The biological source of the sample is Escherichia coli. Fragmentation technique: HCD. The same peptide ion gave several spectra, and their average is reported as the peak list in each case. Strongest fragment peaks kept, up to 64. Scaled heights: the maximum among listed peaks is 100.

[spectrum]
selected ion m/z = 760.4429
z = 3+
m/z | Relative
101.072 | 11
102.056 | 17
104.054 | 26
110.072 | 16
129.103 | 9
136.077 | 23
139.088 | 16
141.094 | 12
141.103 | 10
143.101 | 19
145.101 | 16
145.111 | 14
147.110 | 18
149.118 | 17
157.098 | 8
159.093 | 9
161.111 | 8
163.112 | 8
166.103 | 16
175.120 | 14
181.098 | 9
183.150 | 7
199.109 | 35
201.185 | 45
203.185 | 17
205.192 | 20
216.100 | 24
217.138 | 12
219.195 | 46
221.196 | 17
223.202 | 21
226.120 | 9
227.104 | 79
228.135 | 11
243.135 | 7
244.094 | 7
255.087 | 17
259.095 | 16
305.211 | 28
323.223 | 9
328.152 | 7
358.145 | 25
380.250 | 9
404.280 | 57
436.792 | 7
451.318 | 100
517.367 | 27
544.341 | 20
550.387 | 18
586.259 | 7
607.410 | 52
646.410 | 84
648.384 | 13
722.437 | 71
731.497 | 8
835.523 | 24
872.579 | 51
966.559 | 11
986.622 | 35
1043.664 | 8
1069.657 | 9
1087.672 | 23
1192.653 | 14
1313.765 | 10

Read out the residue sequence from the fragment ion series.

The 3+ precursor at m/z 760.4429 corresponds to a neutral mass of 2278.307 Da.

y series, C-terminal residue first, counted from water plus a proton (19.018):
y1 451.318: +432.300 = K(+304.21)
y2 550.387: +99.069 = V
y3 607.410: +57.023 = G
y4 722.437: +115.027 = possibly D
y5 835.523: +113.086 = L/I
y6 966.559: +131.036 = M
y8 1192.653: +226.094 = a gap consistent with E + P
From the end of the y ladder to the whole peptide (MH+): 1086.66 = a gap that this step does not resolve

The b ladder begins at 1.007 (a proton) and is read from the N-terminus:
b1 404.280: +403.273 = V with the terminal +304.21
b2 517.367: +113.087 = L/I
b3 646.410: +129.043 = E
b5 872.579: +226.169 = possibly L/I + L/I
b6 986.622: +114.043 = N
b7 1087.672: +101.050 = T
b9 1313.765: +226.093 = a gap consistent with E + P

Result: (+304.21)-VLE[226.169]NT[226.093]ML[115.027]GVK(+304.21), incomplete where a mass is shown. L is written for L/I.

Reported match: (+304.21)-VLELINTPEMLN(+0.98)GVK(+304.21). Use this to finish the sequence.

LI weighs 226.168, for the gap of 226.169.
PE weighs 226.095, for the gap of 226.093.
N(+0.98) weighs 115.027, for the gap of 115.027.
The whole peptide comes to 2278.307 Da, against 2278.307 measured.

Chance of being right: 99%
Interpreted peaks: y1 451.318, y2 550.387, y3 607.410, y4 722.437, y5 835.523, y6 966.559, y8 1192.653, b1 404.280, b2 517.367, b3 646.410, b5 872.579, b6 986.622, b7 1087.672, b9 1313.765, b7-H2O 1069.657, int GV-CO 129.103, int GV 157.098, int TP-H2O 181.098, int TP 199.109, int NT 216.100, int PE 227.104, int IN 228.135, int LE 243.135, int TPE 328.152, int PEM 358.145, int PEMLN(+0.98) 586.259, imm. E 102.056, imm. M 104.054, whole tag 305.211